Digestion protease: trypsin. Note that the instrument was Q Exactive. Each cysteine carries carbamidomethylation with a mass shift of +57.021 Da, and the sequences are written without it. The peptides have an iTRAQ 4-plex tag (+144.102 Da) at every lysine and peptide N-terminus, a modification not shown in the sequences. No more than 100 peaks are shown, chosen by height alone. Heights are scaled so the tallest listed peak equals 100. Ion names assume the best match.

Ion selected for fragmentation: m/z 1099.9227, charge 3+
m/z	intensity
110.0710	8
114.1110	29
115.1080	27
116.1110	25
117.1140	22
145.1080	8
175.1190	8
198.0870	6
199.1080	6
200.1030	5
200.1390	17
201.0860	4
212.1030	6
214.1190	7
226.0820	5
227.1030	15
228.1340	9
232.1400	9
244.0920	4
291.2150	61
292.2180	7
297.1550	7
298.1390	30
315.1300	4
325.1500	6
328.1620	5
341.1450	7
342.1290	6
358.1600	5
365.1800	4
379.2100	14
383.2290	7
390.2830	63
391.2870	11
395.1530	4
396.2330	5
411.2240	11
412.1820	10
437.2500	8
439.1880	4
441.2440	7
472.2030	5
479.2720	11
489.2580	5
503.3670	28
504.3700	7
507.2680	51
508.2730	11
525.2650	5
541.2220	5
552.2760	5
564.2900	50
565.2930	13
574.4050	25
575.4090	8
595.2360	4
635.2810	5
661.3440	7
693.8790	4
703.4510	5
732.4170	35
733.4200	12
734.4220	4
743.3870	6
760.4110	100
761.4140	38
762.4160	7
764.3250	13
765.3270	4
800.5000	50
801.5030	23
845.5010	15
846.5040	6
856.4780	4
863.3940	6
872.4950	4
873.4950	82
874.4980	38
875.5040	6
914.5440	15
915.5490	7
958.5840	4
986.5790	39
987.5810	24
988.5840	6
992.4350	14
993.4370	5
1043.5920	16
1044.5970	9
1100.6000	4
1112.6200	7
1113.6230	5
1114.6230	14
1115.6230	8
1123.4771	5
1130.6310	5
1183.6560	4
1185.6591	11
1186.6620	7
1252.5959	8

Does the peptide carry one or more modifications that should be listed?
None to report.

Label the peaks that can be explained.
291.2150: y1 +K
390.2830: y2 +V
503.3670: y3 +I
574.4050: y4 +A
703.4510: y5 +E
800.5000: y6 +P
914.5440: y7 +N
1114.6230: y9 +AE
1185.6591: y10 +A
232.1400: b1 +S
379.2100: b2 +F
507.2680: b3 +Q
564.2900: b4 +G
661.3440: b5 +P
760.4110: b6 +V
873.4950: b7 +L
986.5790: b8 +I
1043.5920: b9 +G
1130.6310: b10 +S
489.2580: b3-H2O
743.3870: b6-NH3
1112.6200: b10-H2O
1183.6560: b11-H2O
479.2720: a3
732.4170: a6
845.5010: a7
958.5840: a8
199.1080: internal PE-CO
200.1030: internal AQ
200.1390: internal NI-CO
201.0860: internal AE
212.1030: internal NP
214.1190: internal VN
226.0820: internal EN-H2O
227.1030: internal PE
228.1340: internal NI
244.0920: internal EN
298.1390: internal PEA
315.1300: internal AEN
328.1620: internal GGVN
341.1450: internal ENP
358.1600: internal IED
411.2240: internal PEAI
412.1820: internal AENP
472.2030: internal NIED
145.1080: whole tag
114.1110: tag reporter
115.1080: tag reporter
116.1110: tag reporter
117.1140: tag reporter
292.2180: y1+i
391.2870: y2+i
504.3700: y3+i
508.2730: b3+i
565.2930: b4+i
575.4090: y4+i
733.4200: a6+i
734.4220: a6+2i
761.4140: b6+i
762.4160: b6+2i
801.5030: y6+i
846.5040: a7+i
874.4980: b7+i
875.5040: b7+2i
915.5490: y7+i
987.5810: b8+i
988.5840: b8+2i
1044.5970: b9+i
1113.6230: b10-H2O+i
1115.6230: y9+i
1186.6620: y10+i

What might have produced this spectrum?
SFQGPVLIGSAQGGVNIEDVAAENPEAIVK
Conf.: 99%